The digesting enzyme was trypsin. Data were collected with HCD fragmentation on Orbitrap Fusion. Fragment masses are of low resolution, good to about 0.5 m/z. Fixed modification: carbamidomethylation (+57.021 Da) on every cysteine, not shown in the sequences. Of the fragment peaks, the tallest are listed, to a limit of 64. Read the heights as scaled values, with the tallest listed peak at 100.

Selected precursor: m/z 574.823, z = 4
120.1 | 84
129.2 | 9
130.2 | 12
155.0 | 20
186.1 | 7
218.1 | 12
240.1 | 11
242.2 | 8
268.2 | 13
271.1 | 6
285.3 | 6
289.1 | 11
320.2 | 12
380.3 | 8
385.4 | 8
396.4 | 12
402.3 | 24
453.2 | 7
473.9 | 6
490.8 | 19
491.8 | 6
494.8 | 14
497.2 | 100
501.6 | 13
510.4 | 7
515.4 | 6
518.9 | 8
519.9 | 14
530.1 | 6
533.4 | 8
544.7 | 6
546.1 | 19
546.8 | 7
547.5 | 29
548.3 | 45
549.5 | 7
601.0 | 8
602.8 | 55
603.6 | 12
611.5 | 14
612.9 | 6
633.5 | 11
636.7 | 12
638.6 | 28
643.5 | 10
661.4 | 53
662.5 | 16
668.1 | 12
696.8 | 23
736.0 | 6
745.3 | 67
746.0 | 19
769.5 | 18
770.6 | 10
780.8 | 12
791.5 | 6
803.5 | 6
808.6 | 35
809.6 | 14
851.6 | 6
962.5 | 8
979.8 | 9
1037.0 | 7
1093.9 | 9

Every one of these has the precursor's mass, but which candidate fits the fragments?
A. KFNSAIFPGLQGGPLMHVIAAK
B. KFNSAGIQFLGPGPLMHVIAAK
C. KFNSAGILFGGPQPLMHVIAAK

Chosen: A (KFNSAIFPGLQGGPLMHVIAAK). Looking at matched b and y ions, we get 27 for A, 15 for B and 14 for C.

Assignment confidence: very strong
Annotation: immonium F (120.1), y1-H2O (129.2), y1-NH3 (130.2), y2 (218.1), y3 (289.1), y7 2+ or y4-NH3 (385.4), y4 (402.3), y15 3+ (497.2), y5 (501.6), y10 2+ (518.9), y16 3+ (546.1), y11 2+ (547.5), b5 (548.3), b11 2+ (602.8), y12 2+ (611.5), a6 (633.5), y19 3+ (636.7), y6 (638.6), b6-H2O (643.5), b6 (661.4), b6 M+1 (662.5), y13 2+ (668.1), y14 2+ (696.8), y15 2+ (745.3), y7 (769.5), y7 M+1 (770.6), b7-NH3 (791.5), b7 (808.6), b7 M+1 (809.6), y9 (979.8)